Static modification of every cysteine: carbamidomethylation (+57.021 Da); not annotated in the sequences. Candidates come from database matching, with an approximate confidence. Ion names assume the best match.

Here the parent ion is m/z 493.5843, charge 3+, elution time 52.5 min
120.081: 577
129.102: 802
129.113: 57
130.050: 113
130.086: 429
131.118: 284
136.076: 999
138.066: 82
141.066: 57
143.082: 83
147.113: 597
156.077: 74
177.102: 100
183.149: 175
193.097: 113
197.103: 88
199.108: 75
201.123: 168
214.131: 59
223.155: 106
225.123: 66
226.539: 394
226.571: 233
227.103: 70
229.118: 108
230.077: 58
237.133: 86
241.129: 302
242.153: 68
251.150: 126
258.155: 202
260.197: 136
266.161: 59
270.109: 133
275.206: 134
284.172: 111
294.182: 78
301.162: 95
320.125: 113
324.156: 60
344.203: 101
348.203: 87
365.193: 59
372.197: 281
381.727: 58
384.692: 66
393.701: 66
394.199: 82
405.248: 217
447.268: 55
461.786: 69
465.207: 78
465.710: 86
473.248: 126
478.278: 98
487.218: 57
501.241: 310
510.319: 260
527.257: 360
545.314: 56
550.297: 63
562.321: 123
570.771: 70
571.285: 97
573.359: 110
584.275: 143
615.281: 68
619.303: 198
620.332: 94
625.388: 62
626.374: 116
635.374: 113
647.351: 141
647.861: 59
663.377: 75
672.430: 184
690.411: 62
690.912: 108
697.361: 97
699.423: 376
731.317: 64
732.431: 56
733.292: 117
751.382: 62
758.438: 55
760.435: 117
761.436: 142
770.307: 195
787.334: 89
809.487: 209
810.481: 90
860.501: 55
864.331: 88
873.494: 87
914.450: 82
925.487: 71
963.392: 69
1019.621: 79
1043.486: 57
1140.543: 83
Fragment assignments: 129.102 = y1-H2O+, 130.086 = y1-NH3+, 136.076 = immonium Y, 147.113 = y1+, 225.123 = b2-NH3+, 242.153 = b2+, 275.206 = y2+, 324.156 = int PPE, 487.218 = int PPEY, 570.771 = y9++, 619.303 = y10++, 620.332 = y5+, 751.382 = y6+, 914.450 = y7+, 1043.486 = y8+, 1140.543 = y9+
Ranked matches:
  LQPPEYMDMVKK: 0.99
Precursor error: +0.1 ppm; Explained intensity: 27%; Protein: Radical SAM family uncharacterized protein (Ferpe_1088, H9UCF0); Location: 456-467

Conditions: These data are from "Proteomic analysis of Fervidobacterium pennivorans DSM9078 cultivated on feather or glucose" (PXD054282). Taxonomy: Fervidobacterium pennivorans DSM 9078. Experimental condition: strain: DSM 9078; genome: CP003260. The digestion used trypsin. Which instrument? Orbitrap Exploris 480.